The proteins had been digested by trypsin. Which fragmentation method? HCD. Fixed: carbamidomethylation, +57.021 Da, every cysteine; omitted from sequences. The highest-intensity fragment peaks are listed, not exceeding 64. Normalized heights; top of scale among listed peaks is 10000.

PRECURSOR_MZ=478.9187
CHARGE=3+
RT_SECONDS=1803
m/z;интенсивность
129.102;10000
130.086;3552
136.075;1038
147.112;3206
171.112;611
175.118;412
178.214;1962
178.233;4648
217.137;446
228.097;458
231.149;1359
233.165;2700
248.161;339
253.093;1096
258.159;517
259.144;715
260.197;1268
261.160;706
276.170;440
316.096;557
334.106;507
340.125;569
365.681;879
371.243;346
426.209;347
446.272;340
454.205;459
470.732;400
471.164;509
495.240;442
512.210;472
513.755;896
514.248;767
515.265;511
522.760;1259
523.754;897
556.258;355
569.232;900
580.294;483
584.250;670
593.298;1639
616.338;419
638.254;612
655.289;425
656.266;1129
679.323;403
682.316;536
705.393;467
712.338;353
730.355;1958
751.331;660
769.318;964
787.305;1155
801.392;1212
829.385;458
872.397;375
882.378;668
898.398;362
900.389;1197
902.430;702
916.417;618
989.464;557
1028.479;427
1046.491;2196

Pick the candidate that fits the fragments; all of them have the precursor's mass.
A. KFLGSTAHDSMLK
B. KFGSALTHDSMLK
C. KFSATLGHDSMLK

The answer is A. Matches among the b and y ions: 16 for A, 9 for B and 9 for C.

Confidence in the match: firm
Labelled peaks: 129.102 is y(1)-H2O, 130.086 is y(1)-NH3, 147.112 is y(1), 1046.491 is y(10), 730.355 is y(6), 593.298 is y(5), 260.197 is y(2), 522.760 is b(10) 2+, 801.392 is y(7), 523.754 is y(10) 2+, 513.755 is b(10)-H2O 2+, 365.681 is y(6) 2+, 514.248 is b(10)-NH3 2+, 259.144 is b(2)-NH3, 902.430 is y(8), 340.125 is internal HDS, 316.096 is internal DSM-H2O, 989.464 is y(9), 258.159 is b(2)-H2O, 471.164 is internal HDSM, 334.106 is internal DSM, 580.294 is y(11) 2+, 705.393 is b(7), 495.240 is y(9) 2+, 276.170 is b(2), 1028.479 is y(10)-H2O, 616.338 is b(6)-H2O, 470.732 is b(9)-NH3 2+, 712.338 is y(6)-H2O, 371.243 is b(3)-H2O, 446.272 is b(4)